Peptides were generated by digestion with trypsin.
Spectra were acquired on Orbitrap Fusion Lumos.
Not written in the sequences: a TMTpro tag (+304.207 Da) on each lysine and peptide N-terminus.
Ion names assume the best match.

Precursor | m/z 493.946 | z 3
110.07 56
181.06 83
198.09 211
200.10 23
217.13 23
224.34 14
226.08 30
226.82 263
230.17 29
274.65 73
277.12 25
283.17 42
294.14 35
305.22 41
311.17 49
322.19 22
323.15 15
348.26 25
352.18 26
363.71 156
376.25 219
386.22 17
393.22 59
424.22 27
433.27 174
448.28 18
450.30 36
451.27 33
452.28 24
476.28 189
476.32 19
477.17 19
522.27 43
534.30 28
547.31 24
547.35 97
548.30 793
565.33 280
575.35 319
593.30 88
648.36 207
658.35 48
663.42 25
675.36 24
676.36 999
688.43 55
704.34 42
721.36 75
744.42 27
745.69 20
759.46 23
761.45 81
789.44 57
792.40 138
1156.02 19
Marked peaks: 575.35 b_3, 476.28 b_2, 792.40 y_7, 547.35 a_3, 593.30 y_5, 721.36 y_6, 393.22 y_3, 688.43 b_4, 522.27 y_4, 704.34 y_6-NH3, 305.22 tag ion, 352.18 y_6-H2O++, 759.46 b_5, 322.19 y_2, 448.28 a_2
Best hit: GNVLAQAEAFR, 0.99
Molecular formula: C59[13C]7H107N17[15N]2O19 | Calculated mass: 1478.8166 Da | Measured neutral mass: 1478.816 Da | Order not fixed by the main ion series: G1-N2, F10-R11